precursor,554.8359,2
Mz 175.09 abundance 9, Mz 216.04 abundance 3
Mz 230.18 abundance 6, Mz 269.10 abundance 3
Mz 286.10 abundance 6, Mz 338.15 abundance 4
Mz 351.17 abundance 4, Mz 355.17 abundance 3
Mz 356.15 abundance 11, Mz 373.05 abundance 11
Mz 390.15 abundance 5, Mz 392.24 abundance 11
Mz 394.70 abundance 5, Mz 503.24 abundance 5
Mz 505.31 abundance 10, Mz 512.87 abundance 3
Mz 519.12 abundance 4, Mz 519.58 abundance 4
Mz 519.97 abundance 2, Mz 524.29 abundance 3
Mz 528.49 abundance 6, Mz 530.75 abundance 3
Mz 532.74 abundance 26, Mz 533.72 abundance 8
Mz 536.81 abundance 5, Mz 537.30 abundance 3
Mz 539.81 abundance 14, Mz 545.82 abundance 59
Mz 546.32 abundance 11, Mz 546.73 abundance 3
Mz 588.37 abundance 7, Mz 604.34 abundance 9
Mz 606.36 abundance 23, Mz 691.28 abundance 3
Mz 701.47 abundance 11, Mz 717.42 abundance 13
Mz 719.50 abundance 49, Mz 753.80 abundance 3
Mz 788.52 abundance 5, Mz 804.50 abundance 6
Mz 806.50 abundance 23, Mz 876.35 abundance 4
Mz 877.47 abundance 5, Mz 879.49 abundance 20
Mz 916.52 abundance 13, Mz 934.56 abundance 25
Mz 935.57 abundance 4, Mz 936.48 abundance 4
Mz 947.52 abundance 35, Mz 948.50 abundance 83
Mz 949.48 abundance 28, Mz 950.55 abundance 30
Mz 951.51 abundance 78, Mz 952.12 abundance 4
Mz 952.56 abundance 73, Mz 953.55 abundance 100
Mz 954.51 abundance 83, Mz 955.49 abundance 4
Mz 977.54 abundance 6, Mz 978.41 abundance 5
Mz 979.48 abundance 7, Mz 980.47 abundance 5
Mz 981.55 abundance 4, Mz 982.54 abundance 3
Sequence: [TMTpro]-SLTISQR
Chance of being right: 0.99
Molecular formula: C41[13C]7H86N12[15N]2O15 | Monoisotopic mass: 1107.6573 Da | Error: -0.0 ppm | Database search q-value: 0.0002 | Observed mass: 1107.657 Da | Order not shown by the fragments: none
Matched peaks:
- 175.09: y1
- 286.10: y2-NH3
- 390.15: y3
- 392.24: b1
- 503.24: y4
- 505.31: b2
- 545.82: parent-H2O++
- 588.37: b3-H2O
- 604.34: y5
- 606.36: b3
- 701.47: b4-H2O
- 717.42: y6
- 719.50: b4
- 788.52: b5-H2O
- 806.50: b5
- 916.52: b6-H2O
- 934.56: b6
- 935.57: b6 iso1

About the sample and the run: The sample comes from Streptomyces formicae. Conditions of this sample: material: whole-cell biomass; medium: SFM agar; time: 5 days growth. Peptides were generated by digestion with trypsin. These are CID spectra acquired on Orbitrap Eclipse. MS2 resolution: low (0.5 m/z tolerance).